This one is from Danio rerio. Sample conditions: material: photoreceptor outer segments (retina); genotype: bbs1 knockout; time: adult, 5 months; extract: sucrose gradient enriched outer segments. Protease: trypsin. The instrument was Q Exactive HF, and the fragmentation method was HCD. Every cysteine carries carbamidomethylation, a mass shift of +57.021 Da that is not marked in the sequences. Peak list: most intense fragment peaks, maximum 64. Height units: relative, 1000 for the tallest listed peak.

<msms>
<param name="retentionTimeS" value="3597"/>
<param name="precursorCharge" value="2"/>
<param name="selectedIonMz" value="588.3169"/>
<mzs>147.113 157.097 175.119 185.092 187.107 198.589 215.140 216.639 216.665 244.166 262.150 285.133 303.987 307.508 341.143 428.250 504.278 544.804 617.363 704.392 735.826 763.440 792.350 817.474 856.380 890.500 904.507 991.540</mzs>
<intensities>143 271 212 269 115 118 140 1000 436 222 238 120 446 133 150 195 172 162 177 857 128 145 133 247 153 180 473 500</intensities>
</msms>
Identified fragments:
704.392 → y6
991.540 → y9
904.507 → y8
157.097 → a2
185.092 → b2
817.474 → y7
262.150 → y2
175.119 → y1
617.363 → y5
504.278 → y4
544.804 → y10^2
341.143 → b4-H2O
First choice: SPSSLSLLESR [0.99]
Molecular formula: C49H86N14O19 | Theoretical neutral mass: 1174.6194 Da | Matched intensity: 49% | Backbone bonds with an ion: 9 of 10 | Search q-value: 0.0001 | Precursor neutral mass: 1174.619 Da